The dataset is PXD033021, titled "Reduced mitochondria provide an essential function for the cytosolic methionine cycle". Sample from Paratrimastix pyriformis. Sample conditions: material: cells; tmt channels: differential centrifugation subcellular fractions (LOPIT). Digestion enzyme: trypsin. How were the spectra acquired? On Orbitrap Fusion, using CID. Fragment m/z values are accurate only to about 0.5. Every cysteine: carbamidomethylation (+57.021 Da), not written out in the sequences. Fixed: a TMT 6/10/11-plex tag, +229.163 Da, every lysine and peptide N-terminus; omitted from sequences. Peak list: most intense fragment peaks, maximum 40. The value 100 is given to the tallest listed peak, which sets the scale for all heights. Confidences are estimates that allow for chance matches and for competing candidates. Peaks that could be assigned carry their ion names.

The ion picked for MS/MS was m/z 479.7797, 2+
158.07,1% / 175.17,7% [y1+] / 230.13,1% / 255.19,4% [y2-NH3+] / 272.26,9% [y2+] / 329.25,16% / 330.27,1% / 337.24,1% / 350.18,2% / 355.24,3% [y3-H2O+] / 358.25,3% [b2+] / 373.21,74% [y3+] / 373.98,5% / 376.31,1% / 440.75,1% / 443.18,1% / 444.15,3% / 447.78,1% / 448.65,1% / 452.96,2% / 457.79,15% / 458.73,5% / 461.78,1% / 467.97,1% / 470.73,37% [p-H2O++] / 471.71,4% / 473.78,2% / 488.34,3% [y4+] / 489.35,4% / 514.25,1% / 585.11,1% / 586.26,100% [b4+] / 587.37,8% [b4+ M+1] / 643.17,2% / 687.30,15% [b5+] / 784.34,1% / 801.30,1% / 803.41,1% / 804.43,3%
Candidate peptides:
  GALN(deam)TPR (0.99)
Calculated monoisotopic mass: 957.5446 Da | Bond coverage: 5 of 6 | Source protein: 60S ribosomal protein L13 (PAPYR_9281, A0ABQ8UEC2) | Position in protein: 133-139 | Species: Paratrimastix pyriformis | Observed mass: 957.545 Da | Residues whose order the peaks leave open: G1-A2